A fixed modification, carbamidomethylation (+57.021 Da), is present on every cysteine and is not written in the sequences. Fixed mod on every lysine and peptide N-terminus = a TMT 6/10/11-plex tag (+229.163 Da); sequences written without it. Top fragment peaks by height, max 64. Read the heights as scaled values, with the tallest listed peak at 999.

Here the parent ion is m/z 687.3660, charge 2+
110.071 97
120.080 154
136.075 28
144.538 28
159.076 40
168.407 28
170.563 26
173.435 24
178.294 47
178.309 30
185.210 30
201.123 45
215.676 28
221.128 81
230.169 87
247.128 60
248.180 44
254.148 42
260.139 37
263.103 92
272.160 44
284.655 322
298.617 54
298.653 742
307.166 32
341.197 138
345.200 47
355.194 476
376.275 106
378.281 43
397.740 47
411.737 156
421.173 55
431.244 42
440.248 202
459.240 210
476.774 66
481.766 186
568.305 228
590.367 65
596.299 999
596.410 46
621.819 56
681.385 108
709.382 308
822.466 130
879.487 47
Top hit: DNHLLGTFDL
Reliability: 0.99
Modified residues: only the fixed ones
Chemical formula: C59[13C]4H97N14[15N]O19
Theoretical neutral mass: 1372.7190 Da
Intensity explained: 56%
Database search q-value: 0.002
Order not shown by the fragments: T7-F8
Fragment matches:
110.071 97 immonium H
120.080 154 immonium F
136.075 28 ?
144.538 28 ?
159.076 40 int GT
168.407 28 ?
170.563 26 ?
173.435 24 ?
178.294 47 ?
178.309 30 ?
185.210 30 ?
201.123 45 ?
215.676 28 ?
221.128 81 ?
230.169 87 cleaved tag
247.128 60 y2
248.180 44 ?
254.148 42 int LGT-H2O
260.139 37 ?
263.103 92 int FD
272.160 44 int LGT
284.655 322 ?
298.617 54 ?
298.653 742 ?
307.166 32 ?
341.197 138 ?
345.200 47 b1
355.194 476 ?
376.275 106 ?
378.281 43 ?
397.740 47 ?
411.737 156 b5++
421.173 55 int GTFD
431.244 42 a2
440.248 202 b6++
459.240 210 b2
476.774 66 ?
481.766 186 b7-H2O++
568.305 228 a3
590.367 65 ?
596.299 999 b3
596.410 46 ?
621.819 56 b9++
681.385 108 a4
709.382 308 b4
822.466 130 b5
879.487 47 b6

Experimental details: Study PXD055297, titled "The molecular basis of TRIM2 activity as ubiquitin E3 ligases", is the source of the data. Species listed for the study: Homo sapiens and Mus musculus. Sample details: method: TMT isobaric labelling, high pH reversed-phase fractionation, nanoLC-MS/MS DDA; fraction: fraction 10. Protein digestion was performed with trypsin. For these spectra the fragmentation method was HCD.